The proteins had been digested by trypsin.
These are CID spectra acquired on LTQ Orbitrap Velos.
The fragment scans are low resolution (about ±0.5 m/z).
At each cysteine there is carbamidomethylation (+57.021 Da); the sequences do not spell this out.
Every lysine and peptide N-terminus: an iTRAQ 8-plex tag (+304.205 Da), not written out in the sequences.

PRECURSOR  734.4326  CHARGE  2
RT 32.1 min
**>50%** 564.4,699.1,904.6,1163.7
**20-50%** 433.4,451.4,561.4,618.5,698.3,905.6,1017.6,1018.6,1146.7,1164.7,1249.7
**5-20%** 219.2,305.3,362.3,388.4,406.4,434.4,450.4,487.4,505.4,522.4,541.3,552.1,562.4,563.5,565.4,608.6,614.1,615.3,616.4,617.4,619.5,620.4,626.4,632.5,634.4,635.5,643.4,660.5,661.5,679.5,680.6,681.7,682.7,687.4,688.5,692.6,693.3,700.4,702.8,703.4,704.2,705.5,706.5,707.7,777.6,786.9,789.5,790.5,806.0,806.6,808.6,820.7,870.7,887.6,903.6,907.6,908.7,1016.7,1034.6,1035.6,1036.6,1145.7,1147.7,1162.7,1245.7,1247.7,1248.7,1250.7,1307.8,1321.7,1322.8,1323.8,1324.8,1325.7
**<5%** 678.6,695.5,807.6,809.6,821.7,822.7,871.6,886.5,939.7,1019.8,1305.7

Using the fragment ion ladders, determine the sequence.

Converting the precursor at m/z 734.4326 (2+) to neutral mass gives 1466.851 Da.

From a start of water plus a proton (19.018), the y ions read from the C-terminal end:
y1 451.4: +432.4 = K(+304.21)
y2 564.4: +113.0 = L/I
y3 679.5: +115.1 = D
y4 808.6: +129.1 = E
y5 907.6: +99.0 = V
y6 1035.6: +128.0 = Q
From the final y ion to the full peptide (MH+): 432.3 = Q with the terminal +304.21

Beginning at a proton (1.007), read the b ions from the N-terminus:
b1 433.4: +432.4 = Q with the terminal +304.21
b2 561.4: +128.0 = Q
b3 660.5: +99.1 = V
b4 789.5: +129.0 = E
b5 904.6: +115.1 = D
b6 1017.6: +113.0 = L/I
From the last b ion to the whole peptide (MH+, less water): 432.2 = K(+304.21)

Matched peptide: QQVEDLK. Calculated mass: 1466.855 Da. Caveat: nothing in these steps tells L from I.

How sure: 99%
Ions assigned: 451.4 y1, 564.4 y2, 679.5 y3, 808.6 y4, 907.6 y5, 1035.6 y6, 433.4 b1, 561.4 b2, 660.5 b3, 789.5 b4, 904.6 b5, 1017.6 b6, 643.4 b3-NH3, 886.5 b5-H2O, 887.6 b5-NH3, 632.5 a3, 565.4 y2+i, 680.6 y3+i, 809.6 y4+i, 905.6 b5+i, 908.7 y5+i, 1036.6 y6+i